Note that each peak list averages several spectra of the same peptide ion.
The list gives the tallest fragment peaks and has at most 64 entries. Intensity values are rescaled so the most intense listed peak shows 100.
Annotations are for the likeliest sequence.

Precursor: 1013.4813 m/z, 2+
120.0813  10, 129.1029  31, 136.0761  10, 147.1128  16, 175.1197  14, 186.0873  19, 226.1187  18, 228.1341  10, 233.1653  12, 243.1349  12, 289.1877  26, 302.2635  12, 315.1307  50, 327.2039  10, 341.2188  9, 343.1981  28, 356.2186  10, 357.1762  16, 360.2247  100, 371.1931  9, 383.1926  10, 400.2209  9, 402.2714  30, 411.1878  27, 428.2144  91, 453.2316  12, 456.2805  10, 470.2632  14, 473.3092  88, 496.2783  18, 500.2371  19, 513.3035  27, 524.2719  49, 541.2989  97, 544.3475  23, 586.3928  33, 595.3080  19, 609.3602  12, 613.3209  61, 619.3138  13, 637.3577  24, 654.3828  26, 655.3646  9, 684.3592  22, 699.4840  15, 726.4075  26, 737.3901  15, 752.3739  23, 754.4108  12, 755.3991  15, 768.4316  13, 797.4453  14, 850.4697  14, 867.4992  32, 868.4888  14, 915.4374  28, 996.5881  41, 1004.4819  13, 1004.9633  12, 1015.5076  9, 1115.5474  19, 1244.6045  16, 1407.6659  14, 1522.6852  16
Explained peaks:
| m/z | ion |
|---|---|
| 175.1197 | y1 +R |
| 752.3739 | y7 |
| 915.4374 | y8 +Y |
| 1115.5474 | y10 +TV |
| 1244.6045 | y11 +E |
| 1407.6659 | y12 +Y |
| 1522.6852 | y13 +D |
| 619.3138 | b5 |
| 233.1653 | a2 |
| 1004.4819 | precursor-18^2+ |
| 1004.9633 | precursor-17^2+ |
| 120.0813 | immonium F |
| 136.0761 | immonium Y |
Best hit: LFDKDYETVYGYQTAGR (0.90)
Modifications: none | Molecular formula: C92H132N22O30 | Theoretical neutral mass: 2024.9480 Da | Species: Escherichia coli | Order taken from the database: L1-K4, T8-V9, G11-G16

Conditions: Species sampled: Escherichia coli. MS/MS fragmentation: HCD.